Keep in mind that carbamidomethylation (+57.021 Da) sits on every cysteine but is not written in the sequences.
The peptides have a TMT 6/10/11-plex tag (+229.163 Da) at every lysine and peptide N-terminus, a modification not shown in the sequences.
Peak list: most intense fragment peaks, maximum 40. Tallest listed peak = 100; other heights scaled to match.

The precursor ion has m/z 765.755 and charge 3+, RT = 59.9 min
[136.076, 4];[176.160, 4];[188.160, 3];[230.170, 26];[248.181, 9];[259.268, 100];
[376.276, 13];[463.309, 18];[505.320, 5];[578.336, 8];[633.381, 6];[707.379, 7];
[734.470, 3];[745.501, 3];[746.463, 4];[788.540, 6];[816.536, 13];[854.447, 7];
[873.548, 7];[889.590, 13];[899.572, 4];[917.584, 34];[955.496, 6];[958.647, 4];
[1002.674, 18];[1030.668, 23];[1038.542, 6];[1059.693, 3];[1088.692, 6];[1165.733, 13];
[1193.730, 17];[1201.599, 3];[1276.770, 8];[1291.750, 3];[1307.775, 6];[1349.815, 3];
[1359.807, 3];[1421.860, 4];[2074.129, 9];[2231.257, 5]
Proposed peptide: GKTATIYM[Oxidation]TFEN[Deamidated]SK
Estimated confidence: 0.99
Other contenders: nothing close
PTMs: oxidation on M8 and deamidation on N12; Elemental formula: C94[13C]12H170N19[15N]3O31S; Theoretical neutral mass: 2294.2437 Da; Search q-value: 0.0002
Fragment assignments:
m/z 376.28: y1
m/z 463.31: y2
m/z 578.34: y3
m/z 707.38: y4
m/z 854.45: y5
m/z 955.50: y6
m/z 745.50: b3
m/z 816.54: b4
m/z 917.58: b5
m/z 1030.67: b6
m/z 1193.73: b7
m/z 1201.60: y8-CH4SO
m/z 899.57: b5-H2O
m/z 1276.77: b8-CH4SO
m/z 788.54: a4
m/z 889.59: a5
m/z 1002.67: a6
m/z 1165.73: a7
m/z 136.08: immonium Y
m/z 230.17: intact tag

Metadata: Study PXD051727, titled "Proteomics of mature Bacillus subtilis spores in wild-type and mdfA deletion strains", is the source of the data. Source organism: Bacillus subtilis PY79. Conditions of this sample: strain: PY79; material: mature spores; extract: high pH reversed-phase peptide fraction; fraction: 5. The protease here was trypsin. The instrument in this experiment was Orbitrap Fusion.